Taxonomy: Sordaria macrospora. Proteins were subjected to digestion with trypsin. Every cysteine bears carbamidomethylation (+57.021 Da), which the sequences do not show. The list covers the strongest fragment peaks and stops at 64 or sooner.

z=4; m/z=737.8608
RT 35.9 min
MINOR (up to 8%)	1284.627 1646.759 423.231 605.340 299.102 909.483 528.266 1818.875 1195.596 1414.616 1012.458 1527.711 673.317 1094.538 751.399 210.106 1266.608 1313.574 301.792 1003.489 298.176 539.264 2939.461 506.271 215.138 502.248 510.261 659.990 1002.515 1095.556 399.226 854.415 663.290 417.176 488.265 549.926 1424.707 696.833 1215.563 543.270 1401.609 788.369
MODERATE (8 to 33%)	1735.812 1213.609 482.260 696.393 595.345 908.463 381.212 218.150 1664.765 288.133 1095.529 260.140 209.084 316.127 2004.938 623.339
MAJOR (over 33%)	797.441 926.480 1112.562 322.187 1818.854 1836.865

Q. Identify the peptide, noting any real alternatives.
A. AHLTTVQNHKDTCSAATWETTLTYAK
Estimated probability: 99%

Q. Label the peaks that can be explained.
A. 797.441 = y7, 926.480 = y8, 1112.562 = y9, 322.187 = b3, 1836.865 = b17, 1735.812 = b16, 1213.609 = y10, 482.260 = y4, 696.393 = y6, 595.345 = y5, 908.463 = y8-H2O, 381.212 = y3, 218.150 = y2, 1664.765 = b15, 288.133 = internal TW, 1095.529 = y9-NH3, 260.140 = internal TW-CO, 316.127 = internal WE, 2004.938 = b18-H2O, 1284.627 = y11, 1646.759 = b15-H2O, 423.231 = b4, 605.340 = b6-H2O, 1195.596 = y10-H2O, 1094.538 = y9-H2O, 751.399 = b7, 298.176 = y5 2+, 506.271 = b5-H2O, 215.138 = internal LT, 1002.515 = b9, 399.226 = y7 2+, 417.176 = internal TWE, 1424.707 = y13-H2O, 788.369 = b14-H2O 2+